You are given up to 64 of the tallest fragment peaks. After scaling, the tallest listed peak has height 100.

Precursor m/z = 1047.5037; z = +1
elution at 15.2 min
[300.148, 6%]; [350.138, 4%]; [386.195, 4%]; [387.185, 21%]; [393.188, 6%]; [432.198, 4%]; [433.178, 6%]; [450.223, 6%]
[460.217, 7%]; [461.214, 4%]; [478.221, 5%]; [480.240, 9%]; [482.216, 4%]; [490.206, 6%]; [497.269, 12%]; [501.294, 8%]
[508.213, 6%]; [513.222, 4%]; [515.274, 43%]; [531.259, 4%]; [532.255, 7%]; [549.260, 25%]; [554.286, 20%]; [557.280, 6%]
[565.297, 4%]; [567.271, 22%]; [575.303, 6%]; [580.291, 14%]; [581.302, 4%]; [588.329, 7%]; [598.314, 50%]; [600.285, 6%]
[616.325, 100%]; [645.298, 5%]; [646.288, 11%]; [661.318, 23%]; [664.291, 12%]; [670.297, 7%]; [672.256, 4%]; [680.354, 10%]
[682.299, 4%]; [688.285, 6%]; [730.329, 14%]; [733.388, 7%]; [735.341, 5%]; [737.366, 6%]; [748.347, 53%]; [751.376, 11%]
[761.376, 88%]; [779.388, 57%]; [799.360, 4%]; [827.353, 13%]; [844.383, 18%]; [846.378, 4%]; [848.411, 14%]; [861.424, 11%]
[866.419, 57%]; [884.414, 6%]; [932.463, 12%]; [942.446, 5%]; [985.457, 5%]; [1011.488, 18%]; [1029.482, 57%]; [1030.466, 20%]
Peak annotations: 661.318 = y5, 748.347 = y6 +S, 861.424 = y7 +I, 932.463 = y8 +A, 300.148 = b3 +DAI, 387.185 = b4 +S, 515.274 = b5 +K, 616.325 = b6 +T, 779.388 = b7 +Y, 866.419 = b8 +S, 730.329 = y6-18, 497.269 = b5-18, 598.314 = b6-18, 761.376 = b7-18, 848.411 = b8-18, 588.329 = a6, 1029.482 = p-18, 1030.466 = p-17, 480.240 = int(SKTY)
Suggested sequence: DAISKTYSY, probability 0.90
Formula: C47H70N10O17 | Error: +4.2 ppm | From protein: Small ribosomal subunit protein uS5 (RPS2, P15880) | Organism: Homo sapiens | Observed mass: 1046.496 Da | Stretches of unproven order: none

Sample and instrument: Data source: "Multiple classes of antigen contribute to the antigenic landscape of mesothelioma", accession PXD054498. The sample is from Homo sapiens. Sample conditions: material: pleural effusion cells; clinical group: epithelioid malignant pleural mesothelioma; extract: HLA class I peptides (W6/32 immunoprecipitation). Keep in mind that nobody digested this sample with a protease before measuring it. MS/MS acquired on Bruker Daltonics timsTOF series.